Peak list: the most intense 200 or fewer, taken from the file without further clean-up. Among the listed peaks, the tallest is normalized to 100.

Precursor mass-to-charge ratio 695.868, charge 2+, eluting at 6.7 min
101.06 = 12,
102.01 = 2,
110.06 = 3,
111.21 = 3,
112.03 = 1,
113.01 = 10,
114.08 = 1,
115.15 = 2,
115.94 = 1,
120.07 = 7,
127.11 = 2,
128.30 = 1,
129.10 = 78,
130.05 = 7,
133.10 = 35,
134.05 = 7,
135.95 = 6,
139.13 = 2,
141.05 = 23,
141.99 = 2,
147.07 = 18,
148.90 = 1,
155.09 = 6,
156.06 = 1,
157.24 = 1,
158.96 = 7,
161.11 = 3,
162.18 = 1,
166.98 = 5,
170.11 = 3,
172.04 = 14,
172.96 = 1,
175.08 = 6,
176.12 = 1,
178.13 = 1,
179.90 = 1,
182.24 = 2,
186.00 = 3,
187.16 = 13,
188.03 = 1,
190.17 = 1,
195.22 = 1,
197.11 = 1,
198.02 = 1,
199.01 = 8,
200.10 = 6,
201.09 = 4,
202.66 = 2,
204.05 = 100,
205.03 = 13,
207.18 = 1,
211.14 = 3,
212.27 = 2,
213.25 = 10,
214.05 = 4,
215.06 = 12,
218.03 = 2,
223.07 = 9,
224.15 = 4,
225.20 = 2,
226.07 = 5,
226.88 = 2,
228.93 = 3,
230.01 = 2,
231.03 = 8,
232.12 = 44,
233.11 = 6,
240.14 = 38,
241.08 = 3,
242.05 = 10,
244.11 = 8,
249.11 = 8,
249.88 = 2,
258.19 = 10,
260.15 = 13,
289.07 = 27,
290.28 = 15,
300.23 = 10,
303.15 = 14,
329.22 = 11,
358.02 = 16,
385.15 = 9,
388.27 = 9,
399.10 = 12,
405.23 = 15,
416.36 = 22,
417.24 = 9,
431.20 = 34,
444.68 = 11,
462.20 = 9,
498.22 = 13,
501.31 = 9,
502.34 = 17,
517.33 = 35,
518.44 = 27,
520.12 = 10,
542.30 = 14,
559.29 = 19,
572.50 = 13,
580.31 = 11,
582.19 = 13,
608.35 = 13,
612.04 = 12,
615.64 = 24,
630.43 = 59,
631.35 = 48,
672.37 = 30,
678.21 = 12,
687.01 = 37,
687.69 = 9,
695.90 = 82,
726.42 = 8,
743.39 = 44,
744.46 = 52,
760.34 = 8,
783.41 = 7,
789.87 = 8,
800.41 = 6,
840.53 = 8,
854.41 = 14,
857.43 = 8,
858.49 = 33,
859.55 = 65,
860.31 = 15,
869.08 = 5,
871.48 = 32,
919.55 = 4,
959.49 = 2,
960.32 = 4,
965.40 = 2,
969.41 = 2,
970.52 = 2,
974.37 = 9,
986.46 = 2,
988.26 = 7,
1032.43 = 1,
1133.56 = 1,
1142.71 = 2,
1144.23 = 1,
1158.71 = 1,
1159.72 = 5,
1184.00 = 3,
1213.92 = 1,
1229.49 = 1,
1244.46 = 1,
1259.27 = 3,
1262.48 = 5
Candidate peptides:
1) KEFDAQLQGNLK, probability 99%
Modifications: none
Monoisotopic mass: 1389.7252 Da
Intensity explained: 23%
Observed mass: 1389.721 Da
Fragment ions: 101.06 [a1], 120.07 [imm. F], 129.10 [y1-H2O], 147.07 [y1], 240.14 [b2-H2O], 258.19 [b2], 260.15 [y2], 405.23 [b3], 431.20 [y4], 520.12 [b4], 542.30 [y5-NH3], 559.29 [y5], 672.37 [y6], 687.01 [prec-H2O++], 783.41 [y7-NH3], 800.41 [y7], 854.41 [y8-NH3], 871.48 [y8], 960.32 [b8]

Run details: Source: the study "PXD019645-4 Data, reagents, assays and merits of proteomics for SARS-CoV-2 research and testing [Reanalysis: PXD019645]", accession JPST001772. Peptides were generated by digestion with trypsin. The experiment used Orbitrap Fusion Lumos as its mass spectrometer. Fragment masses are of low resolution, good to about 0.5 m/z.